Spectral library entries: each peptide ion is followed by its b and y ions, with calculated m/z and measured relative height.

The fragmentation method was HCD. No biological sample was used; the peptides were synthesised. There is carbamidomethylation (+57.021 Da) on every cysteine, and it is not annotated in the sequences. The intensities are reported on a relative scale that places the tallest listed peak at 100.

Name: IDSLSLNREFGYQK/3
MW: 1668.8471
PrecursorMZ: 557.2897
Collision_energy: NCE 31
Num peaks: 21
147.1128 26 y1+
229.1183 36 b2+
275.1714 10 y2+
316.1503 12 b3+
438.2347 3 y3+
495.2562 10 y4+
516.2664 2 b5+
521.2593 7 y8++
577.8013 12 y9++
621.3173 52 y10++
642.3246 7 y5+
677.8593 20 y11++
721.3754 100 y12++
743.3934 2 b7+
771.3672 7 y6+
778.8888 89 y13++
927.4683 4 y7+
1041.5112 4 y8+
1154.5953 2 y9+
1232.6270 2 b11+
1241.6273 4 y10+

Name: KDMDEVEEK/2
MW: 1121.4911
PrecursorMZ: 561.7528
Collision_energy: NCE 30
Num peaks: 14
147.1128 30 y1+
244.1292 9 b2+
276.1554 38 y2+
375.1697 3 b3+
405.1980 12 y3+
490.1966 14 b4+
504.2664 20 y4+
619.2392 9 b5+
633.3090 18 y5+
718.3076 11 b6+
748.3359 21 y6+
847.3502 29 b7+
976.3928 18 b8+
994.4034 100 y8+

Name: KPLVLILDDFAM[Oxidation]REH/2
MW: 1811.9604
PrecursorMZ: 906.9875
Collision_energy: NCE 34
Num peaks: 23
156.0768 33 y1+
226.1550 45 b2+
339.2391 76 b3+
438.3075 100 b4+
441.2205 18 y3+
551.3915 71 b5+
588.2559 7 y4+
659.2930 8 y5+
664.4756 54 b6+
777.5597 16 b7+
806.3614 35 y6+
829.4528 9 b14++
842.9400 19 y14++
892.5866 12 b8+
921.3883 31 y7+
1007.6136 8 b9+
1036.4153 37 y8+
1149.4994 73 y9+
1262.5834 46 y10+
1375.6675 47 y11+
1474.7358 21 y12+
1587.8199 10 y13+
1684.8727 10 y14+

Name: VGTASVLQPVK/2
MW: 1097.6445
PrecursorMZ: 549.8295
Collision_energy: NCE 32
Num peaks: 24
147.1128 27 y1+
157.0972 22 b2+
246.1812 5 y2+
258.1448 25 b3+
292.6920 1 y5++
329.1819 5 b4+
342.2262 1 y6++
343.2340 100 y3+
385.7422 1 y7++
416.2140 5 b5+
421.2607 1 y8++
471.2926 13 y4+
471.7846 1 y9++
500.2953 1 y10++
515.2824 1 b6+
584.3766 43 y5+
628.3665 1 b7+
683.4450 26 y6+
756.4250 2 b8+
770.4771 86 y7+
841.5142 36 y8+
853.4778 1 b9+
942.5618 12 y9+
999.5833 33 y10+

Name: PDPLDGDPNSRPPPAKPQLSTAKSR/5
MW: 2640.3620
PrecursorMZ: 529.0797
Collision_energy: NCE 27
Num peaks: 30
175.1190 4 y1+
213.0870 84 b2+
262.1510 3 y2+
310.1397 5 b3+
325.1850 3 y6++
329.8576 21 y9+++
372.5559 2 y10+++
390.2459 4 y3+
423.2238 11 b4+
461.2831 4 y4+
493.2877 5 y14+++
494.2827 65 y9++
538.2507 13 b5+
562.3307 5 y5+
574.3321 9 y16+++
582.7676 6 b11++
595.2722 11 b6+
612.3464 17 y17+++
644.6973 100 y18+++
649.3628 5 y6+
683.0396 4 y19+++
702.0468 25 y20+++
710.2991 30 b7+
728.3468 3 b14++
739.4279 4 y14++
740.3891 51 y21+++
762.4468 5 y7+
763.8654 6 b15++
778.0838 17 y22+++
987.5582 3 y9+

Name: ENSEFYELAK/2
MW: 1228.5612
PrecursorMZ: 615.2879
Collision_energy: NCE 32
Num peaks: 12
147.1128 26 y1+
218.1499 41 y2+
244.0928 15 b2+
331.1248 5 b3+
331.2340 40 y3+
385.7078 1 y6++
460.2766 38 y4+
623.3399 77 y5+
770.4083 100 y6+
899.4509 24 y7+
986.4829 49 y8+
1100.5259 3 y9+

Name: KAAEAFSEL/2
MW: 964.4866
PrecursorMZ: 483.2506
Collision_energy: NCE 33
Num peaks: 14
132.1019 100 y1+
200.1394 2 b2+
236.1317 1 b5++
261.1445 5 y2+
271.1765 7 b3+
309.6659 1 b6++
348.1765 3 y3+
353.1819 3 b7++
400.2191 15 b4+
471.2562 46 b5+
495.2449 1 y4+
618.3246 41 b6+
705.3566 32 b7+
834.3992 35 b8+